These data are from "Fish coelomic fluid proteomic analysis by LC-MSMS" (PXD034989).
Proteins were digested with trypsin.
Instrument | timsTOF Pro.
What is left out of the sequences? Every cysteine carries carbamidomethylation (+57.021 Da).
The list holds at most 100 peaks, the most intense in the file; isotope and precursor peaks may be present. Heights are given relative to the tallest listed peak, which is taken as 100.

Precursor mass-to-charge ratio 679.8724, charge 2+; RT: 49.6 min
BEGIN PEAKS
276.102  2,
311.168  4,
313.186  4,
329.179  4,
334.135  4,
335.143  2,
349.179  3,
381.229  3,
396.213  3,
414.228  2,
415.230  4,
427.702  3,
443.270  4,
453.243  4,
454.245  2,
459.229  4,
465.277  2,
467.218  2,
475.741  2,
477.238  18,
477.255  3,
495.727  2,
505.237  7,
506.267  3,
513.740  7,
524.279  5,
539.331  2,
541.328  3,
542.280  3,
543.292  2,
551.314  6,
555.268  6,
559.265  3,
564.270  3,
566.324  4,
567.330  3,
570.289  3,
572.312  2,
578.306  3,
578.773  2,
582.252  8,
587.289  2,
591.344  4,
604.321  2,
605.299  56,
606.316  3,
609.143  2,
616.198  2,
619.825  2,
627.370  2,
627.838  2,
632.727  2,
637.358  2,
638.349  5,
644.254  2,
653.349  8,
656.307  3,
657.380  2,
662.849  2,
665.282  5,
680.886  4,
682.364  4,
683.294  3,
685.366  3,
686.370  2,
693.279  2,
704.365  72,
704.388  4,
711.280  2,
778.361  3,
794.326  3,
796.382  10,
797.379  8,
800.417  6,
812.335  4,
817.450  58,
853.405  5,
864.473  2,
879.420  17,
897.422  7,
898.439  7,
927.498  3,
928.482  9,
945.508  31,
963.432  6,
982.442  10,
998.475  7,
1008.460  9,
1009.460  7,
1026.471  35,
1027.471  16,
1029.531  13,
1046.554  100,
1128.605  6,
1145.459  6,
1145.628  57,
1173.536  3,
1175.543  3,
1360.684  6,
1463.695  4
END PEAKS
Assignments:
349.18,y3
477.24,y4
605.30,y5
704.37,y6
817.45,y7
945.51,y8
1046.55,y9
1145.63,y10
313.19,b3
414.23,b4
459.23,y4-18
587.29,y5-18
800.42,y7-17
927.50,y8-18
928.48,y8-17
1029.53,y9-17
1128.61,y10-17
524.28,b5-18
637.36,b6-18
638.35,b6-17
311.17,int. VTQ-18
329.18,int. VTQ
Call: NVVTQLVQQSSR, high
Modified residues: none; Molecular formula: C56H99N19O20; Calculated monoisotopic mass: 1357.7314 Da; Intensity explained: 56%; Bond coverage: 8 of 11; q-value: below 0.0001; Neutral mass: 1357.730 Da